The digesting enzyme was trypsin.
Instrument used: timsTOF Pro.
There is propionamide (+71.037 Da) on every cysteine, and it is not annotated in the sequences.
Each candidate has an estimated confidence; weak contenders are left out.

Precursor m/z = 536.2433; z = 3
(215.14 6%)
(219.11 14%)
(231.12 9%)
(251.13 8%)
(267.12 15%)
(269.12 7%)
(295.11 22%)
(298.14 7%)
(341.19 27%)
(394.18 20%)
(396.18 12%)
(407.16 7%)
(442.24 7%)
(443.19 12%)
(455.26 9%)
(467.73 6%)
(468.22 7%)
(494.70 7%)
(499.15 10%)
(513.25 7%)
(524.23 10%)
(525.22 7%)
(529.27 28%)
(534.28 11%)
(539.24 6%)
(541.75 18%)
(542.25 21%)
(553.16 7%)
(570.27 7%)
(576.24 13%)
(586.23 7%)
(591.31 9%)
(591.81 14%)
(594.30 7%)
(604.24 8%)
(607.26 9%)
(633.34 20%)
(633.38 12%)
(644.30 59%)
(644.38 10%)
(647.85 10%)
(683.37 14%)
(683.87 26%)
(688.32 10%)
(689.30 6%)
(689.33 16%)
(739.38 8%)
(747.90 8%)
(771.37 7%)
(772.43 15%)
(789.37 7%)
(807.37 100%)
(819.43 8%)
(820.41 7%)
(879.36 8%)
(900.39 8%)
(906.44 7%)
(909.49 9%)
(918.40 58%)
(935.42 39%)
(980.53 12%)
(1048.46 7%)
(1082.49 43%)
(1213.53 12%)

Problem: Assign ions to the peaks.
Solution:
- y3 +HGK, 341.19
- y4 +T, 442.24
- y5 +S, 529.27
- y6 +D, 644.30
- y7 +Y, 807.37
- y8 +Q, 935.42
- y8++, 468.22
- y9 +F, 1082.49
- y9++, 541.75
- y10 +M, 1213.53
- y10++, 607.26
- b2 +MV, 231.12
- b3 +Y, 394.18
- b4 +M, 525.22
- y7-H2O, 789.37
- y8-NH3, 918.40
- int YM-CO, 267.12
- int YM, 295.11
- int QYD, 407.16
- y9++ 13C, 542.25

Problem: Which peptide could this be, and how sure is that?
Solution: MVYMFQYDSTHGK - 0.99

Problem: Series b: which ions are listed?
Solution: b2, b3 and b4.

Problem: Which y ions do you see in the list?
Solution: y3, y4, y5, y6, y7, y8, y9 and y10.